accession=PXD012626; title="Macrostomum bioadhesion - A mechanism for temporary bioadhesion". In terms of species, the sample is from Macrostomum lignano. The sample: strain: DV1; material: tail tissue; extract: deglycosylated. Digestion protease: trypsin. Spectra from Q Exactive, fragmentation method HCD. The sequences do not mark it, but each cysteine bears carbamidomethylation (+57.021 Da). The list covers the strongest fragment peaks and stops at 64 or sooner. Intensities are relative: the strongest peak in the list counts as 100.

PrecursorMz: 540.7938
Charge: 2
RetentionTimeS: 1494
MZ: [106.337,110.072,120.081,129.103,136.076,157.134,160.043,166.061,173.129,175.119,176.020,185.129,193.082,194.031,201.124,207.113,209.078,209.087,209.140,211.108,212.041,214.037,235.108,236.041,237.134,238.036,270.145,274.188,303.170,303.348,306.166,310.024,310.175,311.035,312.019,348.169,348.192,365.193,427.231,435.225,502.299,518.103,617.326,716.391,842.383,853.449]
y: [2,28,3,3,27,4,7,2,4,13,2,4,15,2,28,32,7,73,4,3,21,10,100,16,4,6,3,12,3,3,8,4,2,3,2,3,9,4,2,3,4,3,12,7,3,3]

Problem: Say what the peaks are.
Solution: 110.072 immonium H; 175.119 y1; 211.108 b2-NH3; 274.188 y2; 348.169 b3-NH3; 365.193 b3; 427.231 y7++; 502.299 y4; 617.326 y5; 716.391 y6; 853.449 y7

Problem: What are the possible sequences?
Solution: LNHVDVEVR 0.99

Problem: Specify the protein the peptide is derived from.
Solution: DUF2382 domain-containing protein (A0A1I8GRP6), residues 92 to 100; the same sequence is also encoded elsewhere (other genes: 2).